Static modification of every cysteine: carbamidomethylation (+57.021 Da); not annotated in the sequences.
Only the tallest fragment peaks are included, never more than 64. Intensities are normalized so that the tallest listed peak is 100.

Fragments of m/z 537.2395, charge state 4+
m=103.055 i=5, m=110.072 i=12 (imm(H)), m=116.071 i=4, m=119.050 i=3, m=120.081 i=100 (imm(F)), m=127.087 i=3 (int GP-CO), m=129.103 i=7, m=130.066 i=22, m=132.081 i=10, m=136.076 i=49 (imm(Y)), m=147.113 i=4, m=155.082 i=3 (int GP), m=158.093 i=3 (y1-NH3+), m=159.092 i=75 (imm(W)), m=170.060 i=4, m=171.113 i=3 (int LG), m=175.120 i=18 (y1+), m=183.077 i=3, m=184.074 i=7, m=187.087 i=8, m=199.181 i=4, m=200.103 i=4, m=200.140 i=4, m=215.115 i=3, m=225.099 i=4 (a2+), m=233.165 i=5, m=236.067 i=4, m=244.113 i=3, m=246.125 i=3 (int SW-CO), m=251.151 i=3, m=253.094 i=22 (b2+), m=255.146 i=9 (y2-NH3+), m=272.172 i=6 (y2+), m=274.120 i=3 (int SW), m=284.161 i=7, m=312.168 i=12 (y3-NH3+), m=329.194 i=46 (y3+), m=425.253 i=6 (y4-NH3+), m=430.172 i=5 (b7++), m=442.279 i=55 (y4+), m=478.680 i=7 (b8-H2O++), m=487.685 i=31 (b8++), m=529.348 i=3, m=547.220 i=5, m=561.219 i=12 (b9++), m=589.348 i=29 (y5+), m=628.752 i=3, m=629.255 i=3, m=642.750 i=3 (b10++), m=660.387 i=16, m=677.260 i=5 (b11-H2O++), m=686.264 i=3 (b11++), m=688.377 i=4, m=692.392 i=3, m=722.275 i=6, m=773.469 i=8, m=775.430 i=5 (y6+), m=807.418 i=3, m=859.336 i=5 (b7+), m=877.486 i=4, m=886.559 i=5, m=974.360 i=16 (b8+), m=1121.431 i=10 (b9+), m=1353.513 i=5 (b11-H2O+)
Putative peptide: DHYDRGDDFYSWFLGPR - 99%
Formula: C99H128N26O29 | Mass error: -2.4 ppm | Cleavages seen: 11 of 16 | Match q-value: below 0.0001 | Source protein: sphingolipid C(9)-methyltransferase (NCU07859, Q7SBV0) | Protein's organism: Neurospora crassa | Precursor neutral mass: 2144.929 Da | Residues the ladder does not order: D1-H2, Y3-D7

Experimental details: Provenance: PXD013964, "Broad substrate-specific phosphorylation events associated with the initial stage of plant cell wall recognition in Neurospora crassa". Biological source: Neurospora crassa. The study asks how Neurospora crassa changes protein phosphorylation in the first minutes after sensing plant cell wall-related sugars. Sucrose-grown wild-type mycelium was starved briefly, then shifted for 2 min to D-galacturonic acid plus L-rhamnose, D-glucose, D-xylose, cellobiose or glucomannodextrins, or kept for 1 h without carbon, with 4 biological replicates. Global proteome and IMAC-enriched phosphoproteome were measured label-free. Sample details: strain: FGSC 2489; genotype: wild type; medium: Vogel's salts, pre-grown on 2% sucrose; treatment: cellobiose; dose: 0.5%; time: 2 minute. Peptides were produced with trypsin as the protease. Instrument used: Q Exactive.